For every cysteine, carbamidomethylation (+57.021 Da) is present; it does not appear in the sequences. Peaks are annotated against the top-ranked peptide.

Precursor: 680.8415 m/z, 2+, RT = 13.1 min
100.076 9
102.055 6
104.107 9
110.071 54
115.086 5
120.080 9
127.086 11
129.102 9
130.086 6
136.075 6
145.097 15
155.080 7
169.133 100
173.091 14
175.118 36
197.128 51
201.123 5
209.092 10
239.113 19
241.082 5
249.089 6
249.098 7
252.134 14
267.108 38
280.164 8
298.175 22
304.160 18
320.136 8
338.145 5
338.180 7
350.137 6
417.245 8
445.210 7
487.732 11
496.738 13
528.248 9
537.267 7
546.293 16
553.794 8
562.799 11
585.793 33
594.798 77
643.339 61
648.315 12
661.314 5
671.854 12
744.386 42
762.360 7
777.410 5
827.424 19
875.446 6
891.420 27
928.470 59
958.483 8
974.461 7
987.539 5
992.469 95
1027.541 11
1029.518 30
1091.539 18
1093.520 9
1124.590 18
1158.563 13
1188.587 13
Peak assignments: {"102.055": "imm E", "145.097": "a2", "155.080": "b2-H2O", "169.133": "int. PV-CO", "173.091": "b2", "175.118": "y1", "197.128": "int. PV", "201.123": "int. VT", "249.089": "int. TM[Oxidation]", "252.134": "b3-H2O", "280.164": "int. TPV-H2O", "298.175": "int. TPV", "304.160": "y2", "350.137": "int. TM[Oxidation]T", "417.245": "y3", "445.210": "int. PVTM[Oxidation]", "487.732": "y8-H2O^2", "496.738": "y8^2", "537.267": "y9-H2O^2", "562.799": "y10-CH4SO^2", "585.793": "y10-H2O^2", "594.798": "y10^2", "643.339": "y5", "744.386": "y6", "827.424": "y7-CH4SO", "891.420": "y7", "928.470": "y8-CH4SO", "974.461": "y8-H2O", "992.469": "y8", "1027.541": "y9-CH4SO", "1091.539": "y9", "1124.590": "y10-CH4SO", "1188.587": "y10"}
Sequences that fit:
- ATPVTM[Oxidation]TPEIER (confident)
Chemical formula: C57H97N15O21S | Monoisotopic mass: 1359.6704 Da | Error: -1.4 ppm | Share of listed intensity explained: 70% | Source protein: Nebulette (Nebl, B7ZCI2) | Location: 664-675 | Neutral mass: 1359.668 Da
Likely interfering peptide: HEAM[Oxidation]ITDLEER (2+, m/z 680.31): b2 267.108, b3 338.145, y5 661.314, y6 762.360, y7 875.446, y9 1093.520

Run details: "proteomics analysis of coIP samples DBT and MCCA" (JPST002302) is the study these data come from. The sample was prepared from Mus musculus. Conditions of this sample: genotype: wild type; treatment: anti-MCCA antibody pull-down. Protein digestion was performed with trypsin. Recorded with HCD fragmentation (instrument: Q Exactive).